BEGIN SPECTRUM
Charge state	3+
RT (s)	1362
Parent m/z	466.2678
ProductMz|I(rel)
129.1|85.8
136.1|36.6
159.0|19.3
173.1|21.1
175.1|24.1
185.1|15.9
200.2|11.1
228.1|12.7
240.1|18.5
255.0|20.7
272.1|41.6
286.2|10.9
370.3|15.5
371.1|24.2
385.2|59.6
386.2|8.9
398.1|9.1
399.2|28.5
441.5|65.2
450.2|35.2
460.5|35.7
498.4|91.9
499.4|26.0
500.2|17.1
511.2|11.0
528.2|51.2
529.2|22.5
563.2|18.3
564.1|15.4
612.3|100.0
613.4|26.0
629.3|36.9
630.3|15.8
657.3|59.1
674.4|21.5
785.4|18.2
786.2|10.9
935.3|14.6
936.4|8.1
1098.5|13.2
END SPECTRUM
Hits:
- RELEEKNILPR [very strong]
Modifications: none
Chemical formula: C60H105N19O19
Calculated monoisotopic mass: 1395.7834 Da
Precursor mass error: -1.3 ppm
Share of listed intensity explained: 68%
Source protein: Phosphatase and actin regulator 1 (Phactr1, Q2M3X8)
Observed mass: 1395.782 Da
Ion assignments: 129.1 = a1 | 175.1 = y1 | 200.2 = b3 2+ | 255.0 = y2-NH3 | 272.1 = y2 | 286.2 = b2 | 385.2 = y3 | 386.2 = y3 13C | 399.2 = b3 | 450.2 = b7 2+ | 460.5 = precursor-H2O 3+ | 498.4 = y4 | 499.4 = y4 13C | 511.2 = b4-NH3 | 528.2 = b4 | 529.2 = b4 13C | 563.2 = b9 2+ | 612.3 = y5 | 613.4 = y5 13C | 657.3 = b5 | 785.4 = b6 | 786.2 = b6 13C

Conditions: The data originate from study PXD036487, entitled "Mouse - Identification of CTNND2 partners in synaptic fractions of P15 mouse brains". Biological source: Mus musculus. Sample details: strain: Swiss; material: brain synaptic membrane fraction; time: postnatal day 15. Proteolysis was carried out with trypsin. Which instrument and fragmentation? Orbitrap Fusion and HCD. Fragment tolerance: 0.5 m/z.